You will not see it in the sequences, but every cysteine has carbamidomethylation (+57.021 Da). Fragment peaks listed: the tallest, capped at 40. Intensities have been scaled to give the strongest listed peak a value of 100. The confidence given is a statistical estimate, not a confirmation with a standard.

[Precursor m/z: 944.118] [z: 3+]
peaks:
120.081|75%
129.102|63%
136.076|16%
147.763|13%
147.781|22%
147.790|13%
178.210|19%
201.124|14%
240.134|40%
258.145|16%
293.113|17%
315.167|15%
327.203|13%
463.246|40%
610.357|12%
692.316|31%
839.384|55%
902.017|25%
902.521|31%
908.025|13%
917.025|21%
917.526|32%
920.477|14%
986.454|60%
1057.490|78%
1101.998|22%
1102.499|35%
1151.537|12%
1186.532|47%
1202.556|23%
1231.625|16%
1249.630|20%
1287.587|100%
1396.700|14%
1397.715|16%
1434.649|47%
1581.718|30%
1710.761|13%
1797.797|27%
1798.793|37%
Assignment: EKGLTVYEISEFFTEAFFNDCRK
Match probability: 0.99
Alternative assignments: none in contention
Modifications: only the fixed ones
Chemical formula: C129H188N30O40S
Monoisotopic mass: 2829.3320 Da
Backbone bonds with an ion: 16 of 22
Order not shown by the fragments: E1-K2, L4-T5, Y7-E8, N19-D20, C21-K23
Assignments:
1287.587  y_10
1057.490  y_8
120.081  immonium F
129.102  y_1-H2O
986.454  y_7
839.384  y_6
1434.649  y_11
1186.532  y_9
463.246  y_3
240.134  b_2-H2O
1798.793  y_14 M+1
1102.499  y_17++ M+1
692.316  y_5
1581.718  y_12
1797.797  y_14
1101.998  y_17++
1249.630  b_11
293.113  int(YE)
136.076  immonium Y
1231.625  b_11-H2O
1397.715  b_12 M+1
258.145  b_2
315.167  b_3
201.124  int(TV)
1396.700  b_12
920.477  b_8
1710.761  y_13
610.357  b_6-H2O
1151.537  y_18++

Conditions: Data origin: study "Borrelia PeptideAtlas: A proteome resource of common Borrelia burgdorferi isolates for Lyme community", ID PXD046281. Organism: Borreliella burgdorferi. Sample details: run type: fraction series; strain: B31-5A4; extract: total proteome, high pH reversed-phase fractionation; fraction: fraction 11.